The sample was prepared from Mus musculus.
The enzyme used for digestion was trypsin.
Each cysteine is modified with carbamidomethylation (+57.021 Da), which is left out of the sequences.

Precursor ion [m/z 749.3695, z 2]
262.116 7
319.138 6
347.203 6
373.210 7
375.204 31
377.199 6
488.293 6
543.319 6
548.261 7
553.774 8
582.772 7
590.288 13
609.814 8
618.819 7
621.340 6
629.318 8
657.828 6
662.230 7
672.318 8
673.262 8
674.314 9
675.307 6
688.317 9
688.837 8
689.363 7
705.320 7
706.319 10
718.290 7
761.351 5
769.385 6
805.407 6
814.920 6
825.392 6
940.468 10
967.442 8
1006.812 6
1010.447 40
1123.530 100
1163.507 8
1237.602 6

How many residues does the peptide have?
13 residues in total.

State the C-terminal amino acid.
Histidine (H)

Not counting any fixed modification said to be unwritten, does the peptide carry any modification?
Nope.

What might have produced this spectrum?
{"NFIIGTFDATVYH": "high"}

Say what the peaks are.
1123.530 [y10], 1010.447 [y9], 375.204 [b3], 590.288 [y5], 629.318 [b6-NH3], 609.814 [y11-H2O++], 262.116 [b2], 705.320 [y6], 618.819 [y11++], 347.203 [a3], 319.138 [y2], 488.293 [b4]

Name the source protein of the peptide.
Cilia- and flagella-associated protein 251 (Cfap251, E9Q743), residues 728 to 740.

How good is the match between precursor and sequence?
-3.7 ppm, based on a calculated m/z of 749.3723.

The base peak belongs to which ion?
The peak at m/z 1123.530 is the ion y10, which here means the last 10 residues (IGTFDATVYH), charge 1+.